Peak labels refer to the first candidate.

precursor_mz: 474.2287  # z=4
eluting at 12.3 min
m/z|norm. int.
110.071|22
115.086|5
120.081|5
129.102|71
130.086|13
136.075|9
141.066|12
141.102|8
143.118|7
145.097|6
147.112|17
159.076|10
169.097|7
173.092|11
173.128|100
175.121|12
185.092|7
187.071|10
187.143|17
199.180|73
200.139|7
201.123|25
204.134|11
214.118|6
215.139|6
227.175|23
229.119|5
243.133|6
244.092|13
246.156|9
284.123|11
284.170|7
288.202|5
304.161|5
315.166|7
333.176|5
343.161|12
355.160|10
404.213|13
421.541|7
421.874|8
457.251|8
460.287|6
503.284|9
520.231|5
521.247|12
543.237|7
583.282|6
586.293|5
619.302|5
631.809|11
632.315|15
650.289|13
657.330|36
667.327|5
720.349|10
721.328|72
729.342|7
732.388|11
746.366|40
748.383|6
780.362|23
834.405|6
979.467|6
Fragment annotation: 110.071 H immonium, 129.102 y_1-H2O, 130.086 y_1-NH3, 147.112 y_1, 159.076 a_2, 187.071 b_2, 284.170 y_2, 421.541 y_11³⁺, 421.874 y_11³⁺ 13C, 543.237 b_6-H2O, 583.282 y_10²⁺, 631.809 y_11²⁺, 632.315 y_11²⁺ 13C, 667.327 y_12²⁺, 729.342 b_8, 780.362 y_6
Proposed peptides: {"ADTTTAAPADAKPMMHHK": "fairly high"}
PTMs: none; Chemical formula: C79H128N24O26S2; Intensity explained: 25%; Backbone bonds with an ion: 7 of 17; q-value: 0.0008; Residues whose order the peaks leave open: A1-D2, T3-A6, A9-K12, P13-H16

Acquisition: Sample details: organism: human gut metagenome; material: feces (ex vivo cultured gut microbiota). The enzyme used for digestion was trypsin. MS2 spectra: HCD, acquired on Orbitrap Exploris 480.